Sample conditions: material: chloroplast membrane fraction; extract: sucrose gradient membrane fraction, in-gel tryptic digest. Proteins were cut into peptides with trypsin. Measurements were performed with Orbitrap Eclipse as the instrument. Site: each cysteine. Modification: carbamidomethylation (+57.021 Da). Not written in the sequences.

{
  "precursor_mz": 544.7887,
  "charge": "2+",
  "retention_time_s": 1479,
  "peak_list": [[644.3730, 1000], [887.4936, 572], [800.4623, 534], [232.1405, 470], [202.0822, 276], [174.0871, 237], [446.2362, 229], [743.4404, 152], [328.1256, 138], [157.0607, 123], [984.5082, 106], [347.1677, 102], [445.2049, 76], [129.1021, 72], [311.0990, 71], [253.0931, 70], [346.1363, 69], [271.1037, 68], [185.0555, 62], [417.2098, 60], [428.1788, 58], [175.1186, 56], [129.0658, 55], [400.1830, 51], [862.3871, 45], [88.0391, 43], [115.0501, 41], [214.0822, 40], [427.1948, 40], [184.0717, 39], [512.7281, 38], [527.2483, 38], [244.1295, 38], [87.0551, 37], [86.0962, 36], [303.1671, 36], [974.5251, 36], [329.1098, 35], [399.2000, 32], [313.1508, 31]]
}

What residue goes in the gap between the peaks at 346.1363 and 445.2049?
The peaks are 99.0686 apart, matching valine (V) with residue mass 99.0684.

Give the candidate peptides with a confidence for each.
NSSGVVVVDGR (99%)

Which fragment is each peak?
- a1, 87.0551
- D immonium, 88.0391
- a2, 174.0871
- y1, 175.1186
- b2-H2O, 184.0717
- b2-NH3, 185.0555
- b2, 202.0822
- y2, 232.1405
- int SGV, 244.1295
- b3-H2O, 271.1037
- b4-H2O, 328.1256
- b4-NH3, 329.1098
- b4, 346.1363
- y3, 347.1677
- a5, 417.2098
- b5-H2O, 427.1948
- b5-NH3, 428.1788
- b5, 445.2049
- y4, 446.2362
- b6-NH3, 527.2483
- y6, 644.3730
- y7, 743.4404
- y8, 800.4623
- y9, 887.4936
- y10, 974.5251

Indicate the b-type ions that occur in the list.
b2, b4 and b5.

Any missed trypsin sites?
No missed sites.